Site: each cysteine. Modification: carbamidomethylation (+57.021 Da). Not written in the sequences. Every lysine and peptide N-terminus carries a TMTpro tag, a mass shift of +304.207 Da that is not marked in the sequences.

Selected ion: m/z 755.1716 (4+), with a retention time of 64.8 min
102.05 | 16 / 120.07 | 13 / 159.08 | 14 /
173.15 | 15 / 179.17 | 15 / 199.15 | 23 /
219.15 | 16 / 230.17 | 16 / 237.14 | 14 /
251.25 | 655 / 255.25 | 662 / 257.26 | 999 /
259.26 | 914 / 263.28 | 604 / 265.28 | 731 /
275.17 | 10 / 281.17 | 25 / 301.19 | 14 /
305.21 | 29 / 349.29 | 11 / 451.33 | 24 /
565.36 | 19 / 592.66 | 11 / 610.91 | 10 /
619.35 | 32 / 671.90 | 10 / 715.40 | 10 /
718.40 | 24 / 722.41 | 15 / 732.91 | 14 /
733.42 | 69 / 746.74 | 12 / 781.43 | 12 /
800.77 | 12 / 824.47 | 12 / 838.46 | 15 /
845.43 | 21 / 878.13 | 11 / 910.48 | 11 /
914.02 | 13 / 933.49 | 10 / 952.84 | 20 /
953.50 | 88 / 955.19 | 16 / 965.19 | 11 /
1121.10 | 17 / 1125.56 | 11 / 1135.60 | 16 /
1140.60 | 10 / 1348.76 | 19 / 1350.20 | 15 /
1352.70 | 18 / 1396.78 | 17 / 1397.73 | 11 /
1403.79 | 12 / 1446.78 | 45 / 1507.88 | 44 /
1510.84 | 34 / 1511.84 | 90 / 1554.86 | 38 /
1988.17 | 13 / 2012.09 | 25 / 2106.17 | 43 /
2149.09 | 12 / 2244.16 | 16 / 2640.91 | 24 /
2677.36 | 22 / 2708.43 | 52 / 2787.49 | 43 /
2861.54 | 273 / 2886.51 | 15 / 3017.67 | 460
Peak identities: 451.33 [y1], 565.36 [y3], 781.43 [y5], 671.90 [y7++], 1554.86 [y9], 619.35 [b4], 845.43 [b6], 838.46 [b11++], 1446.78 [b9-NH3], 3017.67 [p], 305.21 [cleaved tag]
Putative peptide: GDAAPEGEKPDEKESGGK, 90%
Modified residues: only the fixed ones; Molecular formula: C105[13C]28H217N25[15N]8O44; Explained intensity: 11%; Bond coverage: 7 of 17; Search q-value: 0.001; Precursor neutral mass: 3016.657 Da; Order not shown by the fragments: G1-A4, P5-E6, G7-K9, P10-D11, E12-K13, E14-S15

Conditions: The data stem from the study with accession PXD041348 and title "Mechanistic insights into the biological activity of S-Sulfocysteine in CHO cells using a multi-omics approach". Material from Cricetulus griseus was analysed. Experimental condition: run type: fraction series; strain: CHO-K1 GS; material: cells; extract: tryptic peptides, high pH reversed-phase fraction; fraction: fraction 2. Digestion protease: trypsin. Measurements were performed with timsTOF Pro as the instrument.